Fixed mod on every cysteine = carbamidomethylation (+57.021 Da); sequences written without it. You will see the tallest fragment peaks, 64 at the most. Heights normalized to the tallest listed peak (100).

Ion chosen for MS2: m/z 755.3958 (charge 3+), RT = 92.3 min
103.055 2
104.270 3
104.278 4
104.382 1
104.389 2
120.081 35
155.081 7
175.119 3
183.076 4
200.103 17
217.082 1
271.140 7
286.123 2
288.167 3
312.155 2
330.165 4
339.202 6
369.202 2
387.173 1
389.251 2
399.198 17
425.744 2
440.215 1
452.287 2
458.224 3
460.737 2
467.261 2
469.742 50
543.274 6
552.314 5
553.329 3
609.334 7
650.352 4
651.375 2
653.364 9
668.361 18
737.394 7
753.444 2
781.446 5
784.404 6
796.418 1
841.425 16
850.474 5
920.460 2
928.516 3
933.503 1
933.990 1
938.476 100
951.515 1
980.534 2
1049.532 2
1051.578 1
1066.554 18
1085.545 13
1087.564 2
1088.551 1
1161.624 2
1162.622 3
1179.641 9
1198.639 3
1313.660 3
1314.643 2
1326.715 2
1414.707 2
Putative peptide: AQAQPIQLTDLFPGMTYTLR, probability 99%
Elemental formula: C102H162N26O30S; Matched intensity: 88%; Bond coverage: 16 of 19; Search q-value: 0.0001; From protein: Neurofascin (Nfasc, P97685); Location: 1057-1076; Residues whose order the peaks leave open: A1-Q2, P5-I6, T18-L19
Matched peaks:
120.081 → imm. F
155.081 → PG internal
175.119 → y1
183.076 → b2-17
200.103 → b2
217.082 → TD internal
271.140 → b3
286.123 → PGM internal
312.155 → LTD-18 internal
330.165 → LTD internal
339.202 → QPI internal
387.173 → PGMT internal
389.251 → y3
399.198 → b4
452.287 → PIQL internal
458.224 → QLTD internal
460.737 → y8-18^2
467.261 → QPIQ internal
469.742 → y8^2
543.274 → y9^2
552.314 → y4
609.334 → b6
653.364 → y5
668.361 → PIQLTD internal
737.394 → b7
784.404 → y6
841.425 → y7
850.474 → b8
920.460 → y8-18
933.503 → y16^2
938.476 → y8
1049.532 → b10-17
1066.554 → b10
1085.545 → y9
1088.551 → y19-17^2
1161.624 → b11-18
1179.641 → b11
1198.639 → y10
1313.660 → y11
1326.715 → b12
1414.707 → y12

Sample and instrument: Sampled organism(s): Rattus norvegicus. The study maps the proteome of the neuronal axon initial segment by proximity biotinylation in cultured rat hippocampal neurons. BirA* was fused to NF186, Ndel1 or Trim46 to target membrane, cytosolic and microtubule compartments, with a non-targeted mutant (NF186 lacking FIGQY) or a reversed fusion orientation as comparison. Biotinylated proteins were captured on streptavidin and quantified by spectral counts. Proteolytic enzyme: trypsin. Peptide fragmentation: HCD.